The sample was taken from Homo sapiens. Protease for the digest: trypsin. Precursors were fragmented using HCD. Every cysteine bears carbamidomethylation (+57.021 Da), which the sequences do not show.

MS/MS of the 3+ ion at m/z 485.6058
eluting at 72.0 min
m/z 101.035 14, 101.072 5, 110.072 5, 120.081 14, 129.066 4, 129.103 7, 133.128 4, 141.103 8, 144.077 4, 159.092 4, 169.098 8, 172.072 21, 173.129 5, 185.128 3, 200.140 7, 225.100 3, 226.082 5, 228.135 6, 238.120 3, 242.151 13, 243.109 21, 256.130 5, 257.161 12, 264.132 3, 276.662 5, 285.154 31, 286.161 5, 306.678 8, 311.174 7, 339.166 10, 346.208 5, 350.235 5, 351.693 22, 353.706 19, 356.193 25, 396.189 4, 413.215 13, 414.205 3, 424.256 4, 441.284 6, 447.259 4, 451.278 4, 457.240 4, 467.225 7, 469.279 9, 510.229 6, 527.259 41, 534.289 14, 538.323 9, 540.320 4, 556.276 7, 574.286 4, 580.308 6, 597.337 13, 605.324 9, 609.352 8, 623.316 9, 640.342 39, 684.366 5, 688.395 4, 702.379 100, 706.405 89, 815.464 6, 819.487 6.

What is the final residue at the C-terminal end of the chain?
Residue: lysine (K).

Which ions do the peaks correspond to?
101.035 = b1 | 101.072 = imm. Q | 129.066 = internal GA | 129.103 = y1-H2O | 141.103 = internal PA-CO | 144.077 = a2 | 169.098 = internal PA | 172.072 = b2 | 185.128 = internal AL | 200.140 = y2-H2O | 228.135 = internal NI | 238.120 = internal PAS-H2O | 242.151 = internal LQ | 243.109 = internal QN | 256.130 = internal PAS | 257.161 = a3 | 285.154 = b3 | 346.208 = y4 | 351.693 = y8++ | 356.193 = internal LQN | 396.189 = b4-NH3 | 413.215 = b4 | 447.259 = y5 | 469.279 = internal LQNI | 510.229 = b5-NH3 | 527.259 = b5 | 534.289 = y6 | 605.324 = y7 | 623.316 = b6-NH3 | 640.342 = b6 | 684.366 = y8-H2O | 702.379 = y8 | 815.464 = y9

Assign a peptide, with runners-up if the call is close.
1. (+43.01)-GALQNIIPASTGAAK [99%]

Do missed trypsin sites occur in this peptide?
The peptide contains none.

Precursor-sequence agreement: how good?
The m/z should be 485.6036 in theory, so the error is +4.6 ppm.

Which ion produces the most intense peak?
m/z 702.379, ion y8, the last 8 residues (PASTGAAK), charge 1+.